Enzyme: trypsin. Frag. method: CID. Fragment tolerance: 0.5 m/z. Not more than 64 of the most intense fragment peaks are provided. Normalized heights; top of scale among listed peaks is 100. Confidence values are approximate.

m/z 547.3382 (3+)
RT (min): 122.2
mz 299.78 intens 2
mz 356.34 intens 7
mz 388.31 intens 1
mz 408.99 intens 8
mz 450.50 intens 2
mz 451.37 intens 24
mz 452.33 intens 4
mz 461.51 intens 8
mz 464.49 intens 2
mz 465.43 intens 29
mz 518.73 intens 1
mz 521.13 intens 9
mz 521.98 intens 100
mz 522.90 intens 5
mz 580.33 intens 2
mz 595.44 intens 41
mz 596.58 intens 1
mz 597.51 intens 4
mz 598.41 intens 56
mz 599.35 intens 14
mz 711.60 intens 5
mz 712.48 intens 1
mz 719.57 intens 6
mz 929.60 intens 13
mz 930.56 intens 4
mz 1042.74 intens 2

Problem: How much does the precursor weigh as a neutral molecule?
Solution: The m/z less the proton mass (1.00728), all multiplied by 3, is 1638.993 Da.

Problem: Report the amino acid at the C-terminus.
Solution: It is lysine (K).

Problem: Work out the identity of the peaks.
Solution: y1 (451.37); y2 (598.41); y3 (711.60); y3^2+ (356.34); y5^2+ (461.51); b4 (719.57); b5^2+ (408.99); b6 (929.60); b6^2+ (465.43); b7 (1042.74); b7^2+ (521.98); b8^2+ (595.44); y1 13C (452.33); y2 13C (599.35); y3 13C (712.48); b6 13C (930.56)

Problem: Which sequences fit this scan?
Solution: (+304.21)-DAIDPLLFK(+304.21)
Est. probability: 99%

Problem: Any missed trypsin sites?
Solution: It has none.

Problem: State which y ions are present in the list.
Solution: y1, y2, y3 and y5.

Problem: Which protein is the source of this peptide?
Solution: Bromodomain adjacent to zinc finger domain protein 1A (BAZ1A, Q9NRL2), residues 183 to 191.